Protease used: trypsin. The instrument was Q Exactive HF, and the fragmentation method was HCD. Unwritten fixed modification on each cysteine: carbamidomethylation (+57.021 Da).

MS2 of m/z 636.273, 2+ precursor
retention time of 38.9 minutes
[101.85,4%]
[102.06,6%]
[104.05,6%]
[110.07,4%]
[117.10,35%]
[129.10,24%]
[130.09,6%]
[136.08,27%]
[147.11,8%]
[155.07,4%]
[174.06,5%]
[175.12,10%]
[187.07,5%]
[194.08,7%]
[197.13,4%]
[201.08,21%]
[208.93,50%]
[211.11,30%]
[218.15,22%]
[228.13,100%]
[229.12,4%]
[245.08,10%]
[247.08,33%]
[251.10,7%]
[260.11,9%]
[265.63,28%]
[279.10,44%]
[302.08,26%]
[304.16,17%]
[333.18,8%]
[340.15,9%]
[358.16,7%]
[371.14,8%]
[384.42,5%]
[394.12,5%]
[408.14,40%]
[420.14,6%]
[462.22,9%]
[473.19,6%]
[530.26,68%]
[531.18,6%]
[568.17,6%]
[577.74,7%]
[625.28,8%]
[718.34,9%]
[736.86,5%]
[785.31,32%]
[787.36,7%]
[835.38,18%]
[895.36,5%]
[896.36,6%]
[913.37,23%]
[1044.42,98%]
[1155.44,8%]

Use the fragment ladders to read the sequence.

Since the precursor at m/z 636.273 has charge 2+, its neutral mass is 1270.531 Da.

y fragments, read from the C-terminus, starting with one water and one proton (19.018):
y1 147.11: +128.09 = K
y2 218.15: +71.04 = A
y3 333.18: +115.03 = D
y4 462.22: +129.04 = E
y5 625.28: +163.06 = Y
y6 785.31: +160.03 = C(+57.02)
y7 913.37: +128.06 = Q
y8 1044.42: +131.05 = M
MH+ exceeds the last y ion by 227.12, corresponding to a gap that may be A + R, or L/I + N, or Q + V (this step gives no order)

These steps get as far as [227.12]MQCYEDAK, leaving the gaps open.

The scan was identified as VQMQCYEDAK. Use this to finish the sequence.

VQ weighs 227.127, for the gap of 227.12.
The whole peptide comes to 1270.532 Da, against 1270.531 measured.

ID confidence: high
Fragment annotation:
  228.13 b2+
  1044.42 y8+
  408.14 int YED
  785.31 y6+
  211.11 b2-NH3+
  136.08 immonium Y
  129.10 y1-H2O+
  913.37 y7+
  218.15 y2+
  245.08 int ED
  462.22 y4+
  260.11 int QM
  625.28 y5+
  147.11 y1+
  333.18 y3+
  1155.44 y9-NH3+
  577.74 y9-H2O++
  568.17 int CYED
  102.06 immonium E
  420.14 int MQC
  104.05 immonium M
  130.09 y1-NH3+
  187.07 int DA
  895.36 y7-H2O+